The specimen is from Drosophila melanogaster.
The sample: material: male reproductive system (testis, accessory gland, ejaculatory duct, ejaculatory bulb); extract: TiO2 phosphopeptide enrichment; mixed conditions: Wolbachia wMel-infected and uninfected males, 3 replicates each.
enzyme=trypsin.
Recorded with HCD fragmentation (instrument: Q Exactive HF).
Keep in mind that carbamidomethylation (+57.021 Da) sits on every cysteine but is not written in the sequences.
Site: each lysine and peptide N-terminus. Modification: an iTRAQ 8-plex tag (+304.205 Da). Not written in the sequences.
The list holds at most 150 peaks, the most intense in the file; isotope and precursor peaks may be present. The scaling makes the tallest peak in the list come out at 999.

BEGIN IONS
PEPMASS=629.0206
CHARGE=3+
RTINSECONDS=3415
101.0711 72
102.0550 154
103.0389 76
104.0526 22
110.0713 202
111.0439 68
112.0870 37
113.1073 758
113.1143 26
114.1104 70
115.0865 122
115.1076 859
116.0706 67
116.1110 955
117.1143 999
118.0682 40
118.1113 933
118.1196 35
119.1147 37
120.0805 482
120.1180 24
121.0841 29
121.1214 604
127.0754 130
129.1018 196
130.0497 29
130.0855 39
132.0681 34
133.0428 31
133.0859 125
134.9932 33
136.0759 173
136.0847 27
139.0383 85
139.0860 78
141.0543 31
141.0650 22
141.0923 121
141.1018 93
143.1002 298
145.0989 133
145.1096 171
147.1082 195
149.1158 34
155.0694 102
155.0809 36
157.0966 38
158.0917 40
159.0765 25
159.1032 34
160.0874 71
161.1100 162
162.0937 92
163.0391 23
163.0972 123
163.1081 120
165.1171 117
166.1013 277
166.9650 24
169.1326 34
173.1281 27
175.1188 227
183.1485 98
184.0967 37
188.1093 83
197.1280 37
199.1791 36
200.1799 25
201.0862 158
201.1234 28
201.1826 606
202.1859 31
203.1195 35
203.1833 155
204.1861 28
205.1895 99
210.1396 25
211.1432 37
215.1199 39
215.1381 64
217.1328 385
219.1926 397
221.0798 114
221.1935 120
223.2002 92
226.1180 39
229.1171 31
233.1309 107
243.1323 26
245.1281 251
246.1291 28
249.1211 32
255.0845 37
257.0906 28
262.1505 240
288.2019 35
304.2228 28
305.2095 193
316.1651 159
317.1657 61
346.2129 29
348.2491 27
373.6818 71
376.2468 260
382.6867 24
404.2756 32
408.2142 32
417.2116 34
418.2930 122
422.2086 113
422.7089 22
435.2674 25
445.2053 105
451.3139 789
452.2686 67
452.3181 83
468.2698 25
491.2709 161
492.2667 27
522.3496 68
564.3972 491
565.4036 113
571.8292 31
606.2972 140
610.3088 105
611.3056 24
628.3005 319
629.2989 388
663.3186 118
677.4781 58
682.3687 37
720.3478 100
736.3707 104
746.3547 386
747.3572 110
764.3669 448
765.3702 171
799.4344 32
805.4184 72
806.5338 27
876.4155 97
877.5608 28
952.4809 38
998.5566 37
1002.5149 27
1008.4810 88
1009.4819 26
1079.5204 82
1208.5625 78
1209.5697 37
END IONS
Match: ADDGTPFAEILK (prob. 0.99)
Chemical formula: C71[13C]14H137N19[15N]2O26
Intensity explained: 48%
Order not shown by the fragments: P6-F7
Marked peaks:
102.0550  imm. E
113.1073  reporter
113.1143  reporter
114.1104  reporter
115.1076  reporter
116.1110  reporter
117.1143  reporter
118.1113  reporter
118.1196  reporter
119.1147  reporter
120.1180  reporter
121.1214  reporter
305.2095  cleaved tag
316.1651  int. PFA
317.1657  int. PFA M+1
348.2491  a1
376.2468  b1
417.2116  int. TPFA
445.2053  int. PFAE
451.3139  y1
452.3181  y1 M+1
491.2709  b2
564.3972  y2
565.4036  y2 M+1
606.2972  b3
663.3186  b4
677.4781  y3
736.3707  a5
746.3547  b5-18
747.3572  b5-18 M+1
764.3669  b5
765.3702  b5 M+1
877.5608  y5
1008.4810  b7
1009.4819  b7 M+1
1079.5204  b8
1208.5625  b9
1209.5697  b9 M+1